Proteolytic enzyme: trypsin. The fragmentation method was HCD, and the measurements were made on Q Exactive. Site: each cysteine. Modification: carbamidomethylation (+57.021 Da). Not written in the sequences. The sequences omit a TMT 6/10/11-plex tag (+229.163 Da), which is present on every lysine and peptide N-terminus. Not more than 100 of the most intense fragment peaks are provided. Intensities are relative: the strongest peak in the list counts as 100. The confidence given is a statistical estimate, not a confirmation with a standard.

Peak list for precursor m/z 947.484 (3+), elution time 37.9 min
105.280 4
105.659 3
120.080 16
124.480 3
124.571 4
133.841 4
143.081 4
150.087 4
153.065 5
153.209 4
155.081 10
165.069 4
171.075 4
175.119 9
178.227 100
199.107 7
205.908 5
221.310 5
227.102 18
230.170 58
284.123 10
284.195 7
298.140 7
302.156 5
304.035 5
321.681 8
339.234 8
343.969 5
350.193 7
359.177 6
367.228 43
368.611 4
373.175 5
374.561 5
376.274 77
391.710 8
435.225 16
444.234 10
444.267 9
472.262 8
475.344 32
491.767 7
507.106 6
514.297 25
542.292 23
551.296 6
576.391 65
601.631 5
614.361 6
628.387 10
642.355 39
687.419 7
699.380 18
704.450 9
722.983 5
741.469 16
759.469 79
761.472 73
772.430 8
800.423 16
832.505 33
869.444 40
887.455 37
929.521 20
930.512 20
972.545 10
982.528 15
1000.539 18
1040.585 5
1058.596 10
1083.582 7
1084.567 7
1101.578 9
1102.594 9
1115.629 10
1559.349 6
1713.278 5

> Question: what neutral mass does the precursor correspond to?
Result 2839.430 Da; calc: (m/z − 1.00728) × 3.

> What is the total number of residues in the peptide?
Residue count: 22.

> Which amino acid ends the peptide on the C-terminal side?
Lysine, K.

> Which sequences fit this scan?
HFQGTSITFSM[+15.9949]QDGPEAGQTVK - confident

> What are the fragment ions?
120.080 -> F immonium, 155.081 -> GP internal, 199.107 -> PE-CO internal, 227.102 -> PE internal, 230.170 -> cleaved tag, 284.123 -> GPE internal, 298.140 -> PEA internal, 321.681 -> b3(2+), 339.234 -> a1, 350.193 -> b4(2+), 367.228 -> b1, 376.274 -> y1, 391.710 -> b5-H2O(2+), 435.225 -> b6-H2O(2+), 444.234 -> b6(2+), 475.344 -> y2, 491.767 -> b7-H2O(2+), 514.297 -> b2, 542.292 -> b8-H2O(2+), 551.296 -> b8(2+), 576.391 -> y3, 614.361 -> a3, 642.355 -> b3, 687.419 -> y4-NH3, 699.380 -> b4, 704.450 -> y4, 761.472 -> y5, 772.430 -> a5, 800.423 -> b5, 832.505 -> y6, 869.444 -> b6-H2O, 887.455 -> b6, 972.545 -> a7, 982.528 -> b7-H2O, 1000.539 -> b7, 1040.585 -> y8-H2O, 1058.596 -> y8, 1083.582 -> b8-H2O, 1084.567 -> b8-NH3, 1101.578 -> b8, 1115.629 -> y9

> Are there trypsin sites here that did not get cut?
None were missed.

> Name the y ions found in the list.
y1, y2, y3, y4, y5, y6, y8 and y9.